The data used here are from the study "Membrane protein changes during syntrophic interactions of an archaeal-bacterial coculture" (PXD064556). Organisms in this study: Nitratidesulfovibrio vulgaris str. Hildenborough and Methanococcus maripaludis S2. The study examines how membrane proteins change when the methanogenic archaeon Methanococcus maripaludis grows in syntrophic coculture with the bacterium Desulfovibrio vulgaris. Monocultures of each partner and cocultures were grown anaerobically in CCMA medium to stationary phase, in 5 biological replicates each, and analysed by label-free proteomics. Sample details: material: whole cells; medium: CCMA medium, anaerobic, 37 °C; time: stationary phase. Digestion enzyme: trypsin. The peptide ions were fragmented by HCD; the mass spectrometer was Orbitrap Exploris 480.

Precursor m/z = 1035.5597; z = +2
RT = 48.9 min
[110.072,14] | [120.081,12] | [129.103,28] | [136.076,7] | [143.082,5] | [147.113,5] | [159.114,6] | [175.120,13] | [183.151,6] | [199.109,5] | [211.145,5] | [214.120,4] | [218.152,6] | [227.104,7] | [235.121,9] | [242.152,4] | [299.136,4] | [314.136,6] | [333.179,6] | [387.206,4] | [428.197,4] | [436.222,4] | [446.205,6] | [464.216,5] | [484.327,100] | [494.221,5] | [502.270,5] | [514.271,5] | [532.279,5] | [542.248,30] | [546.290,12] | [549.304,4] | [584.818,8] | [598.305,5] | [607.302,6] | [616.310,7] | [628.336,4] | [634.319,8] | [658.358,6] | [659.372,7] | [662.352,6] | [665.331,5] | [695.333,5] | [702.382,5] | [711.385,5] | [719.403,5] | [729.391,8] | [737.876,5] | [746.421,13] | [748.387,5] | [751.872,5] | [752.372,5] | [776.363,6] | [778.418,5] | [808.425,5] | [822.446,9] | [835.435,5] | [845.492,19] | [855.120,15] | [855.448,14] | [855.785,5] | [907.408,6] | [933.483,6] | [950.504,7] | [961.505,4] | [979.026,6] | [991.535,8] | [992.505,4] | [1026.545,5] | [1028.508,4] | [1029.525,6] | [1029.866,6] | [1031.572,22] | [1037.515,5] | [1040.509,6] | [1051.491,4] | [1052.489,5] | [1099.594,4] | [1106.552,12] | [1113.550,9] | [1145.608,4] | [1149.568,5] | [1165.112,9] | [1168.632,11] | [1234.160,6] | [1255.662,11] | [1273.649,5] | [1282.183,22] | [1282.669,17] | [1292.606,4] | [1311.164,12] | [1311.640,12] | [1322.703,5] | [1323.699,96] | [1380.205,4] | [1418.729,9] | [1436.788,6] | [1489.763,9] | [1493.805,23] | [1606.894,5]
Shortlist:
- AASSFLGLPLYQYLGGVN(+0.98)AK (99%)
Precursor mass error: +10.4 ppm
Matched intensity: 34%
Source protein: Enolase (eno, Q72F92)
Location: 121-140
Measured neutral mass: 2069.105 Da
Residues whose order the peaks leave open: S3-F5, P9-L10, G15-V17
Annotated peaks:
120.08: imm. F
129.10: y1-H2O
136.08: imm. Y
143.08: b2
147.11: y1
214.12: int. GGV
218.15: y2
299.14: b4-H2O
333.18: y3
436.22: a5
446.21: b5-H2O
464.22: b5
502.27: int. PLYQ
546.29: y6
616.31: b7-H2O
634.32: b7
659.37: y7
662.35: y12^2
665.33: int. PLYQY
729.39: b8-H2O
778.42: int. PLYQYL
822.45: y8
933.48: y9-NH3
950.50: y9
991.54: y19-NH3^2
1026.55: parent-H2O^2
1113.55: y10
1323.70: y12
1436.79: y13
1493.81: y14
1606.89: y15